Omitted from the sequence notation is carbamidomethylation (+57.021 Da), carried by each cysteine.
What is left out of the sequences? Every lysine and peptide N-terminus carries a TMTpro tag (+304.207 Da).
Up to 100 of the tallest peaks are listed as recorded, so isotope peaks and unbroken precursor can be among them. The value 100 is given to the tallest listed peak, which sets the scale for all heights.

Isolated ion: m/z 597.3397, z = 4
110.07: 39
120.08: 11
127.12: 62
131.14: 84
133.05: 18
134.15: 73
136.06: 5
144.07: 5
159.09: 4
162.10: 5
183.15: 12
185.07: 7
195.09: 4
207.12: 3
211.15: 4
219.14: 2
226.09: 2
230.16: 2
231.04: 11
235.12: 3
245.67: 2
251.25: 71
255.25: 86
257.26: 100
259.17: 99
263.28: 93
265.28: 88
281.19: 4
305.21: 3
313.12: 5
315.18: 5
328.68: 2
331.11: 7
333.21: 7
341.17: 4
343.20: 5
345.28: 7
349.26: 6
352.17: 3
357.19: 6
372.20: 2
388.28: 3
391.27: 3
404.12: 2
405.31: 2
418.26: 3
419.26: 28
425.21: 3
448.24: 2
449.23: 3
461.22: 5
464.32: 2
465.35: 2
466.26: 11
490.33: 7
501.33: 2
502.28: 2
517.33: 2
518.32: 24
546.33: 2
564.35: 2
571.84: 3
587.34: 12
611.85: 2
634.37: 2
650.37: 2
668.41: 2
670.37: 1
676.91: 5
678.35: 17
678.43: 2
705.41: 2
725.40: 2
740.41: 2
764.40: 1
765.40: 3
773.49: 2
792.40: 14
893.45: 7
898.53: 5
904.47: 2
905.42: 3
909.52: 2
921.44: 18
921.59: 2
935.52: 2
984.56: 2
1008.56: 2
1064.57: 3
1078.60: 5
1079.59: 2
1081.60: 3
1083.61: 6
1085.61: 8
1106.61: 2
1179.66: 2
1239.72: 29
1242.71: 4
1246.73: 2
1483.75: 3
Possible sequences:
1. NVCNELLPIMKPHGR (99%)
PTMs: only the fixed ones | Formula: C92[13C]14H178N26[15N]4O27S2 | Theoretical neutral mass: 2385.3270 Da | Precursor error: +1.1 ppm | Bond coverage: 9 of 14 | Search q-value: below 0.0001 | Stretches of unproven order: I9-G14
Peaks accounted for:
ion	m/z
immonium H	110.07
reporter ion	127.12
reporter ion	131.14
reporter ion	134.15
tag ion	305.21
y3-17	352.17
b1	419.26
y4-18	448.24
y4-17	449.23
a2	490.33
b2	518.32
y7^2	571.84
y8-17^2	611.85
a3	650.37
y9^2	676.91
b3	678.35
a4	764.40
b4	792.40
a5	893.45
b5	921.44
b14^2	1106.61
y8	1239.72

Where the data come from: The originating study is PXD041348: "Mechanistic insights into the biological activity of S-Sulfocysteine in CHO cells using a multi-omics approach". The sample was obtained from Cricetulus griseus. Conditions of this sample: run type: fraction series; strain: CHO-K1 GS; material: cells; extract: tryptic peptides, high pH reversed-phase fraction; fraction: fraction 4. Enzymatic digestion was performed using trypsin. Acquired on timsTOF Pro.